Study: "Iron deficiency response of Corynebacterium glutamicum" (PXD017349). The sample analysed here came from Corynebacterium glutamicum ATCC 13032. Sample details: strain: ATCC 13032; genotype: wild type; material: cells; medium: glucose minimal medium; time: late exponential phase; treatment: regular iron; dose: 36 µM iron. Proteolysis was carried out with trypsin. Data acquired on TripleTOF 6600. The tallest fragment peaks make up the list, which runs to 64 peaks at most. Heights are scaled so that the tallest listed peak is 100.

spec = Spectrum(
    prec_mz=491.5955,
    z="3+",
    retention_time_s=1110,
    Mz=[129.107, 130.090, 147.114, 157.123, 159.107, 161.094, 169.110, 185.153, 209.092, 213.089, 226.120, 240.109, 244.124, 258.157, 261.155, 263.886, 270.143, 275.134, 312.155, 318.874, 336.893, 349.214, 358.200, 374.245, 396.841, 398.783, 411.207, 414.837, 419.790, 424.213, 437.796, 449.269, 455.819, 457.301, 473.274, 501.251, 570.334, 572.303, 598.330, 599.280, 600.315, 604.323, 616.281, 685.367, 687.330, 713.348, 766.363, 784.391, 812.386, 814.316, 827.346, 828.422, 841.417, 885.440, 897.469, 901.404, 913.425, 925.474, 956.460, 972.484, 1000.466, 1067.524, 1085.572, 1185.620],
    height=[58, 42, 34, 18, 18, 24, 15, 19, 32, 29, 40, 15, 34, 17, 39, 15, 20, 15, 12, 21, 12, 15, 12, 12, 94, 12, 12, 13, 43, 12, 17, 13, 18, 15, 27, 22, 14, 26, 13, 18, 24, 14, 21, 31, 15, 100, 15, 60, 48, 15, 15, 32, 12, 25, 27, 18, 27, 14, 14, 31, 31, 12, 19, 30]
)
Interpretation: VSTPDDRTQVINK
Reliability: very likely
Elemental formula: C61H105N19O23
Mass error: +1.1 ppm
Intensity explained: 10%
Source protein: SWIM-type domain-containing protein (Cgl1165, Q8NR88)
Residues whose order the peaks leave open: V1-T3, P4-Q9, V10-I11
Fragment matches:
y1: 147.114
y2: 261.155
b3-18: 270.143
b9: 1000.466
y10: 1185.620